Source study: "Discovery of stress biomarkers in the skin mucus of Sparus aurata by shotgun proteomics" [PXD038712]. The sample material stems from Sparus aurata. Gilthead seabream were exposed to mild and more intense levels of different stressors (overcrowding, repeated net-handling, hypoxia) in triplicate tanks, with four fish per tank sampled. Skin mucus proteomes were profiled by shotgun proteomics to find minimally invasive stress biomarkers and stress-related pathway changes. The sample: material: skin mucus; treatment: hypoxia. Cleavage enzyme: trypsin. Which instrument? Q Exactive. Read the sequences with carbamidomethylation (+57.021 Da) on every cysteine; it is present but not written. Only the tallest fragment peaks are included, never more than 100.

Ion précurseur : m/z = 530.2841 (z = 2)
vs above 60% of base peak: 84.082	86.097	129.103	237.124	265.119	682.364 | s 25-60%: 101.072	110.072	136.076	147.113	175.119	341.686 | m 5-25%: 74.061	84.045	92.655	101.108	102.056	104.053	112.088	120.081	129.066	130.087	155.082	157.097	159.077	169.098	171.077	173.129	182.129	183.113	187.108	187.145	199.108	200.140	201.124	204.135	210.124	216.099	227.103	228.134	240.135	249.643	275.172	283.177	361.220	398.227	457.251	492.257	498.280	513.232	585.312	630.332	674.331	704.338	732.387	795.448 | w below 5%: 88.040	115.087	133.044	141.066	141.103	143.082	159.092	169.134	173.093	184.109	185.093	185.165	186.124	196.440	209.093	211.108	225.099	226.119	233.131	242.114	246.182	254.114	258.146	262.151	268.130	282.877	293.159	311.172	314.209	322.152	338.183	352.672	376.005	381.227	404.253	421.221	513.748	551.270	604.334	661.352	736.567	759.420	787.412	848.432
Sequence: TYLPSHVSR - 99%
Mods: none | Share of listed intensity explained: 47% | Backbone bonds with an ion: 7 of 8 | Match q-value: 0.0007 | Protein match: Coatomer subunit beta' (LOC115572341, A0A671W6E6) | Position in protein: 760-768 | Organism: Sparus aurata | Observed mass: 1058.554 Da | Residues the ladder does not order: T1-Y2
Fragment annotation: 237.124 a2; 86.097 immonium L/I; 682.364 y6; 265.119 b2; 110.072 immonium H; 136.076 immonium Y; 341.686 y6++; 175.119 y1; 74.061 a1; 398.227 y7++; 585.312 y5; 795.448 y7; 157.097 PS-CO internal; 112.088 immonium R-NH3; 169.098 VS-H2O internal; 187.108 VS internal; 498.280 y4; 249.643 y4++; 361.220 y3; 262.151 y2; 225.099 SH internal; 322.152 PSH internal; 293.159 y5++; 185.093 PS internal; 421.221 PSHV internal